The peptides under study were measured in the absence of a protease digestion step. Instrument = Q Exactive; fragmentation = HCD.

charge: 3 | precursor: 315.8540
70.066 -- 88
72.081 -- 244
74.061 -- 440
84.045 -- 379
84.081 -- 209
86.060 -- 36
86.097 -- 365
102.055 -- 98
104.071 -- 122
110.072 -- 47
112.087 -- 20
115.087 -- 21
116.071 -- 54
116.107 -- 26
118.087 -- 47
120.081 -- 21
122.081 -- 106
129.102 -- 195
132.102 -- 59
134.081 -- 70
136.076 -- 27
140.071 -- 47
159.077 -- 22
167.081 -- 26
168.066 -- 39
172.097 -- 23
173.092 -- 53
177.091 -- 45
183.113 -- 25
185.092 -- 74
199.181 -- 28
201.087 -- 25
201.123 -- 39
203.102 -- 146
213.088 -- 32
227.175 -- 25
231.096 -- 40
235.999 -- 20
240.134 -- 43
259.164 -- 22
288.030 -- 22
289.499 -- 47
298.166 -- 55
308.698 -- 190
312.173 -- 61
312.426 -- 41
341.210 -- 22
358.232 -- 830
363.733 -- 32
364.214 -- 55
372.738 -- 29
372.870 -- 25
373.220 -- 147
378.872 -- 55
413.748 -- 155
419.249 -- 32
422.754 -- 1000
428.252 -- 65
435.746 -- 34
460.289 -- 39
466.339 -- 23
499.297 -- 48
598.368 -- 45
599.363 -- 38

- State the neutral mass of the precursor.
  A neutral mass of 944.540 Da follows from (m/z − 1.00728) × 3.

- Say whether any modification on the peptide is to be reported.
  Nope.

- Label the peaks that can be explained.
    118.087 y1 +V
  460.289 y4 +SRV
  308.698 y5(2+) +R
  358.232 y6(2+) +V
  422.754 y7(2+) +E
  231.096 b2 +TE
  599.363 y5-NH3
  413.748 y7-H2O(2+)
  213.088 b2-H2O
  74.061 a1
  203.102 a2
  72.081 imm V
  84.045 imm E-H2O
  102.055 imm E
  112.087 imm R-NH3

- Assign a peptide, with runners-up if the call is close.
  TEVRSRVV, almost certain, 99%

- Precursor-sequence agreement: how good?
  theoretical_mz=315.8541; error=-0.2 ppm.

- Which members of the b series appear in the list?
  b2.

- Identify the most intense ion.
  The peak at m/z 422.754 is the ion y7(2+), which here means the last 7 residues (EVRSRVV), charge 2+.